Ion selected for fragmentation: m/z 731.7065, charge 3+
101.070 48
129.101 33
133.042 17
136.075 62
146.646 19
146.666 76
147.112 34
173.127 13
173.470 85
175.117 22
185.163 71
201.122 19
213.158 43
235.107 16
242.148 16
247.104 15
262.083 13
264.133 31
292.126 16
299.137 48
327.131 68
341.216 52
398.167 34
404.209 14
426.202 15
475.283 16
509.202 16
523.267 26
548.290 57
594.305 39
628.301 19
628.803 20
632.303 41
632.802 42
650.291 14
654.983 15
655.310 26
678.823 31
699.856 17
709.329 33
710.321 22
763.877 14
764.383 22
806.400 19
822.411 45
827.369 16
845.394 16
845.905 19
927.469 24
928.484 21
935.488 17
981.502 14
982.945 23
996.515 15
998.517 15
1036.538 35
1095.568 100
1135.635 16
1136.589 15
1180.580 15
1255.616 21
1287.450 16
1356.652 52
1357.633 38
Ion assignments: y1 +K 147.112, y4 +QTV 475.283, y9 998.517, y10 +P 1095.568, y10++ 548.290, y11++ +C(+57.02) 628.301, y12 +T 1356.652, y12++ 678.823, y14++ +AV 763.877, b2 +VL 213.158, b3 +Q 341.216, y1-H2O 129.101, a2 185.163, internal YYA 398.167, immonium Q 101.070, immonium C(cam) 133.042, immonium Y 136.075, y11++ M+1 628.803, y14++ M+1 764.383
Interpretation: VLQYYAVTC(+57.02)PASEHVQTVK
Confidence: 99%
Formula: C98H153N25O30S
Explained intensity: 39%
Bonds covered: 9 of 18
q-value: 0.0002
Observed mass: 2192.098 Da
Order taken from the database: V1-L2, A6-V7, A11-V15, Q16-V18

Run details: The sample is from Labeo rohita. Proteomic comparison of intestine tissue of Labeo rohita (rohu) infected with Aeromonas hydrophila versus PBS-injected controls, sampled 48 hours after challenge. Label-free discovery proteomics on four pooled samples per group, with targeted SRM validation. The sample: material: intestine tissue; treatment: vehicle (PBS injection); time: 48 hours post infection. Cleaved with trypsin. Spectra from Orbitrap Fusion, fragmentation method HCD.